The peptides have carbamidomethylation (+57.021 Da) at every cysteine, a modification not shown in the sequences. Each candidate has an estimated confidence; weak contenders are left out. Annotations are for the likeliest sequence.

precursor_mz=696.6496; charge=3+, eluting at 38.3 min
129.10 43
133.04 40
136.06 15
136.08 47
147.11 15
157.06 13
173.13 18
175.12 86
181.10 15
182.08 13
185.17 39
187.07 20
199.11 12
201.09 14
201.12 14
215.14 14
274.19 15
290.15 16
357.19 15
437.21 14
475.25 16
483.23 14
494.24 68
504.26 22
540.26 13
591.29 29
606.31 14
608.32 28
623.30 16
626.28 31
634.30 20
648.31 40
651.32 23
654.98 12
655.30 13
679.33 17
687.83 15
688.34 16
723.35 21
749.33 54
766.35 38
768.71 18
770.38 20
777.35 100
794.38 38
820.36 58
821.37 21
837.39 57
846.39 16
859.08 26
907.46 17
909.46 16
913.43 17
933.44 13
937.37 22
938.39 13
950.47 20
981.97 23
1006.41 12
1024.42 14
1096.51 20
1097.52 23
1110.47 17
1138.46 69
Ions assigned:
| m/z | ion |
|---|---|
| 175.12 | y1+ +R |
| 290.15 | y2+ +D |
| 437.21 | y3+ +F |
| 494.24 | y4+ +G |
| 651.32 | y5+ +R(+0.98) |
| 766.35 | y6+ +D |
| 837.39 | y7+ +A |
| 950.47 | y8+ +L |
| 749.33 | y13++ |
| 357.19 | b3+ +RAE |
| 504.26 | b4+ +F |
| 591.29 | b5+ +S |
| 648.31 | b6+ +G |
| 777.35 | b7+ +E |
| 1024.42 | b9+ +CS |
| 1138.46 | b10+ +N |
| 626.28 | b11++ +L |
| 634.30 | y5-NH3+ |
| 820.36 | y7-NH3+ |
| 933.44 | y8-NH3+ |
| 1006.41 | b9-H2O+ |
| 1110.47 | a10+ |
| 187.07 | int. GE |
| 201.09 | int. AE |
| 133.04 | Imm-C(cam) |
Suggested sequence: RAEFSGECSNLADR(+0.98)GFDR, fairly high
Modified residues: citrullination on R14; Elemental formula: C85H130N28O32S; Calculated mass: 2086.9127 Da; Intensity explained: 54%; Backbone bonds with an ion: 14 of 17; From protein: Beta-crystallin B1 (CRYBB1, P53674); Residues: 73-90; Taxon: Homo sapiens; Measured neutral mass: 2086.927 Da

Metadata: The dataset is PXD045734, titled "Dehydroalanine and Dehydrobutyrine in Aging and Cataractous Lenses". Source organism: Homo sapiens. Cleaved with trypsin. MS2 spectra: HCD, acquired on Q Exactive.